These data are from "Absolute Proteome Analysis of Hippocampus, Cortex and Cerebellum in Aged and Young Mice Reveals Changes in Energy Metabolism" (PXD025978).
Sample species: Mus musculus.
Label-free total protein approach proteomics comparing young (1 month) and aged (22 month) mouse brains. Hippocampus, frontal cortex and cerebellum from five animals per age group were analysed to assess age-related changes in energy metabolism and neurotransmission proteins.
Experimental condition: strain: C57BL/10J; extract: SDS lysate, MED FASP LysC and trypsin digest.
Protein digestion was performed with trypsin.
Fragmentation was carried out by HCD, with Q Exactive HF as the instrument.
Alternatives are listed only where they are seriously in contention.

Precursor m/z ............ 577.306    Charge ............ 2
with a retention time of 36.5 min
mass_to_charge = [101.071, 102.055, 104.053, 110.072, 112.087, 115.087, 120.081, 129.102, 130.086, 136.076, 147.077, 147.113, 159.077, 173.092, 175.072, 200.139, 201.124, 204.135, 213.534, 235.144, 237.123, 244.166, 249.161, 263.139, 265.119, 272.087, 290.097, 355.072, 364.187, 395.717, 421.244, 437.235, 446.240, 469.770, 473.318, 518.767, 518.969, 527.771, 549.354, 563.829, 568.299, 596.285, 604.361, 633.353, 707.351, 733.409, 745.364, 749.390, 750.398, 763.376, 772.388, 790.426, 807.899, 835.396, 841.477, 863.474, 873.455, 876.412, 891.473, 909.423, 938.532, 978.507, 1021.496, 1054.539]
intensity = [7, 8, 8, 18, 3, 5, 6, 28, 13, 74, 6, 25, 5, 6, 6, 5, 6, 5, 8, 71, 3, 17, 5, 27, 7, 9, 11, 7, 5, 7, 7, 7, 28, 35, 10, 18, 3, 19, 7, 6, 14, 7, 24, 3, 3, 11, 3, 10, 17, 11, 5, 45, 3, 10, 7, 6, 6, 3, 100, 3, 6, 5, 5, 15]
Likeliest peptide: VYTGEMGRLK
Estimated confidence: 99%
Mods: none
Elemental formula: C50H84N14O15S
Calculated monoisotopic mass: 1152.5961 Da
Explained intensity: 67%
Cleavages seen: 7 of 9
Species: Mus musculus
Observed mass: 1152.597 Da
Residues whose order the peaks leave open: G7-L9
Peak identities: 102.055: imm E, 104.053: imm M, 112.087: imm R-NH3, 129.102: y1-H2O, 130.086: y1-NH3, 136.076: imm Y, 147.113: y1, 159.077: internal TG, 235.144: a2, 237.123: internal YT-CO, 263.139: b2, 265.119: internal YT, 364.187: b3, 395.717: y7^2, 437.235: y8-H2O^2, 446.240: y8^2, 473.318: y4, 518.767: y9-H2O^2, 527.771: y9^2, 568.299: parent-H2O^2, 604.361: y5, 733.409: y6, 790.426: y7, 873.455: y8-H2O, 876.412: b8-H2O, 891.473: y8, 1054.539: y9